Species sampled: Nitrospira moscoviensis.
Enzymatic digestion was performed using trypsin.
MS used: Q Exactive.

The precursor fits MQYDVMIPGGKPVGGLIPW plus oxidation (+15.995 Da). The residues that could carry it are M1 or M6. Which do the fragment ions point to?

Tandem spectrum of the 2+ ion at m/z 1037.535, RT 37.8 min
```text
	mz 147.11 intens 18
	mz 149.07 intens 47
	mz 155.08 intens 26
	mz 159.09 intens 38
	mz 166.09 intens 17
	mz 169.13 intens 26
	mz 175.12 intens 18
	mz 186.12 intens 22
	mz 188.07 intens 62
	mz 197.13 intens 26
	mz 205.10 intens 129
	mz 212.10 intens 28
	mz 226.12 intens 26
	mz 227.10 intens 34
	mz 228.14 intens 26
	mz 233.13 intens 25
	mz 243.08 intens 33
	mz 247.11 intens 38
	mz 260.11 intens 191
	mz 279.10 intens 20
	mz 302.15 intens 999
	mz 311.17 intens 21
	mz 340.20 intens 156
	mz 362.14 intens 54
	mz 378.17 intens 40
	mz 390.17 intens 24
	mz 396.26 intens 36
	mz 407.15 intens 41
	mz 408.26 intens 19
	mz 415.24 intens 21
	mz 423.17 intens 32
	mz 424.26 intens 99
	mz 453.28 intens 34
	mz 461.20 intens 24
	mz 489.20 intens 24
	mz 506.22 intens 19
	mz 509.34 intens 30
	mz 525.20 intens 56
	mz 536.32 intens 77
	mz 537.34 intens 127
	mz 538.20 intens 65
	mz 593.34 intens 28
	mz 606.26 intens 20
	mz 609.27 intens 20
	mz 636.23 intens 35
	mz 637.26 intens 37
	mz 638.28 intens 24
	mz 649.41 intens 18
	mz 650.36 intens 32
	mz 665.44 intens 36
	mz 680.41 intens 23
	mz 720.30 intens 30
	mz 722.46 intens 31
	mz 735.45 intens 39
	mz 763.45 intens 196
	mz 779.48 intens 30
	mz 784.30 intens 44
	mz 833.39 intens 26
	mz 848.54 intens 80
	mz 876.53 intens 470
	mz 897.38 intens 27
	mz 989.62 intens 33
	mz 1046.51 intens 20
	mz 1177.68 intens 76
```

Site = M6; peptide = MQYDVM(+15.99)IPGGKPVGGLIPW. b2 at 260.11, b4 at 538.20 and b5 at 637.26 can be explained by M6 but not by M1.

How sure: secure
Peak identities:
205.10: y1
302.15: y2
415.24: y3
1177.68: y12
260.11: b2
423.17: b3
538.20: b4
637.26: b5
784.30: b6
897.38: b7
243.08: b2-NH3
720.30: b6-CH4SO
833.39: b7-CH4SO
609.27: a5
155.08: int(PG)
169.13: int(PV-CO)
186.12: int(GK)
197.13: int(PV)
212.10: int(PGG)
228.14: int(GGL)
247.11: int(VM(+15.99))
279.10: int(YD)
311.17: int(PVGG)
340.20: int(PGGK)
362.14: int(DVM(+15.99))
378.17: int(YDV)
407.15: int(QYD)
424.26: int(PVGGL)
525.20: int(YDVM(+15.99))
536.32: int(PGGKPV)
537.34: int(PVGGLI)
159.09: imm. W